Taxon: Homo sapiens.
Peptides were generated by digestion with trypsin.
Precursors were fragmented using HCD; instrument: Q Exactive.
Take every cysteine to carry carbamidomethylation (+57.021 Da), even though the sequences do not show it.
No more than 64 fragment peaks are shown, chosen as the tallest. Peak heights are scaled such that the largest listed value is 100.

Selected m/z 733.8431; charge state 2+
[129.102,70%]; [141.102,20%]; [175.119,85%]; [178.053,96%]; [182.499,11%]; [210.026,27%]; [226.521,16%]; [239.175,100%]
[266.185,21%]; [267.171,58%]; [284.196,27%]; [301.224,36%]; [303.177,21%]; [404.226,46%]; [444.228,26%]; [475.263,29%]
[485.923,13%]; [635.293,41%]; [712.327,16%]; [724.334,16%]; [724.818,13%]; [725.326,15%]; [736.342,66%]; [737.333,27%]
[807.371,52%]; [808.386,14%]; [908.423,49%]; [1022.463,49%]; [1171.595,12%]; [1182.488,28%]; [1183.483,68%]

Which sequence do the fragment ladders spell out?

Precursor (2+) at m/z 733.8431: neutral mass 1465.672 Da.

y series, read from the C-terminus, starting from water plus a proton (19.018):
y1 175.119: +156.101 = R
y2 303.177: +128.058 = Q
y3 404.226: +101.049 = T
y4 475.263: +71.037 = A
y5 635.293: +160.030 = C(+57.02)
y6 736.342: +101.049 = T
y7 807.371: +71.029 = A
y8 908.423: +101.052 = T
y9 1022.463: +114.040 = N
y10 1182.488: +160.025 = C(+57.02)
The last y ion falls 284.19 short of MH+, which corresponds to possibly K + R

What the steps support is [284.19]CNTATCATQR; they leave the rest open.

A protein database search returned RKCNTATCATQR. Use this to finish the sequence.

RK accounts for the 284.19 gap (calc. 284.196).
Total: 1465.688 Da calculated, 1465.672 Da from the precursor.

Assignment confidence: 90%
Ions assigned:
- 175.119: y1
- 303.177: y2
- 404.226: y3
- 475.263: y4
- 635.293: y5
- 725.326: precursor-NH3(2+)
- 736.342: y6
- 807.371: y7
- 908.423: y8
- 1022.463: y9
- 1182.488: y10